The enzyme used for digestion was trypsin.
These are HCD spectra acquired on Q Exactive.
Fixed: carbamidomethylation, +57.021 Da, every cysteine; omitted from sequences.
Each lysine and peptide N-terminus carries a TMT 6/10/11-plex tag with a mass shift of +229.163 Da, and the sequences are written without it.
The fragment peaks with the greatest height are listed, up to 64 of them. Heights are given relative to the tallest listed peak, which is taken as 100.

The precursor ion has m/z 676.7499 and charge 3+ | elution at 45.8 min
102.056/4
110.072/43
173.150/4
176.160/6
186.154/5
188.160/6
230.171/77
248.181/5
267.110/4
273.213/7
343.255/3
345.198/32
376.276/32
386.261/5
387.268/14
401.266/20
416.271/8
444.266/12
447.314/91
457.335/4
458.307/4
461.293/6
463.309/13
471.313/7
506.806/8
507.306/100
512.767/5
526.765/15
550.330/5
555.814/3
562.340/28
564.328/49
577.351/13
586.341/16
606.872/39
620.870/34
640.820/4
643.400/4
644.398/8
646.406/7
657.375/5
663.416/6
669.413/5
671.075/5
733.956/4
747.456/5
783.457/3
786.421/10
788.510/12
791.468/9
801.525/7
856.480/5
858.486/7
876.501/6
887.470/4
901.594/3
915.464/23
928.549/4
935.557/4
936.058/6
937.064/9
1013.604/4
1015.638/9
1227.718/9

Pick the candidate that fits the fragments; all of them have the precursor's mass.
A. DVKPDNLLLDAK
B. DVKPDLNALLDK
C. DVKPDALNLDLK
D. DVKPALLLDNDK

The answer is A, DVKPDNLLLDAK.

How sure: 99%
Labelled peaks:
507.306  b5++
447.314  y2
230.171  intact tag
564.328  b6++
620.870  b7++
345.198  b1
376.276  y1
562.340  y3
401.266  b3++
444.266  b2
788.510  y5
791.468  b10++
1227.718  y9
1015.638  y7
416.271  a2
801.525  b3
669.413  int(VKPD)
671.075  prec-NH3+++
733.956  b9++
457.335  int(VK)
1013.604  b5
901.594  y6
555.814  b6-NH3++